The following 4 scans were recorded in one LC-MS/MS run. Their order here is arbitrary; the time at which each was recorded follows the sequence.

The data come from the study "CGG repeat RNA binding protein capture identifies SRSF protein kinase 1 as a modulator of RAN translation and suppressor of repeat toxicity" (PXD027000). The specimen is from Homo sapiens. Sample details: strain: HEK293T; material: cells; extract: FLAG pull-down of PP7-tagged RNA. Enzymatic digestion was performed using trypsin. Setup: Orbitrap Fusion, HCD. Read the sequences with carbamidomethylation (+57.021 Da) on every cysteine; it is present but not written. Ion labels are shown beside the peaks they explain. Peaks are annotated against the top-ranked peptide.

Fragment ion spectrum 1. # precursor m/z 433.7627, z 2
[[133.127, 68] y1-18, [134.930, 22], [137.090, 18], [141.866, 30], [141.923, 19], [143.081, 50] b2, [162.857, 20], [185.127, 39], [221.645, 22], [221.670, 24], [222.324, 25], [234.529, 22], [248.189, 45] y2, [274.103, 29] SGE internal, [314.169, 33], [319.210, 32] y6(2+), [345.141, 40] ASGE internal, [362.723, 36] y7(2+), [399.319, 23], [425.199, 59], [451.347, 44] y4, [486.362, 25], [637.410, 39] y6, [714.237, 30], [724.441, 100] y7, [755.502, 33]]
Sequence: AASGEAK[Label:2H(4)]PK[Label:2H(4)], 99%
Recorded at 17.7 min

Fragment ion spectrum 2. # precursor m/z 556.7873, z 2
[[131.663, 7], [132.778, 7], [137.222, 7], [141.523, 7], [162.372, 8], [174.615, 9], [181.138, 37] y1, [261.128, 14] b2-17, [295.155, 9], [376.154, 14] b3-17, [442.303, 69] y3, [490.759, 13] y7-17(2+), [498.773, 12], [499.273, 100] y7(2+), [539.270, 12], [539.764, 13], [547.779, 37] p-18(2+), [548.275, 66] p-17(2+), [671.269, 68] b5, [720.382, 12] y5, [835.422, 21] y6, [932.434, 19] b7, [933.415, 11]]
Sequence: DR[Label:13C(6)]DYDK[Label:2H(4)]ER[Label:13C(6)], 99%
Recorded at 21.3 min

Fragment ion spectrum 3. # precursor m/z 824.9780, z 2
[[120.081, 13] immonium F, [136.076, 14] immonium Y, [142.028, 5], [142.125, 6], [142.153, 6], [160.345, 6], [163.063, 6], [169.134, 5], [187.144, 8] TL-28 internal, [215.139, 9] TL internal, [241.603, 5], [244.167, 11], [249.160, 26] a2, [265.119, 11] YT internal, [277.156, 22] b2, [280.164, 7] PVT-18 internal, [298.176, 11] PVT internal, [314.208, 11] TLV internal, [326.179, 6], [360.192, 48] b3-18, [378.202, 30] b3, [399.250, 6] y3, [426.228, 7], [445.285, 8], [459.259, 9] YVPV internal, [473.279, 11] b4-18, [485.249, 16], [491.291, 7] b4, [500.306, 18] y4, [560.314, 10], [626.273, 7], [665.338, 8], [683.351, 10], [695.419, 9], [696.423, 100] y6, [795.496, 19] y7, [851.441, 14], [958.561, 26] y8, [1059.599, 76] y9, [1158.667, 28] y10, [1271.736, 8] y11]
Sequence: LYTLVTYVPVTTFK[Label:2H(4)], 99%
Recorded at 134.6 min

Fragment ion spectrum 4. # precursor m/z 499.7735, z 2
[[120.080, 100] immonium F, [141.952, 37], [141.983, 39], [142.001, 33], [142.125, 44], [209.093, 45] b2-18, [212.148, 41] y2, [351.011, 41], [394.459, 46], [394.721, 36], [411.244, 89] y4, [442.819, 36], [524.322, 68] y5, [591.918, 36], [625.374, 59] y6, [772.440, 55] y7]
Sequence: EPFTIAQGK[Label:13C(6)15N(2)], 99%
Recorded at 70.1 min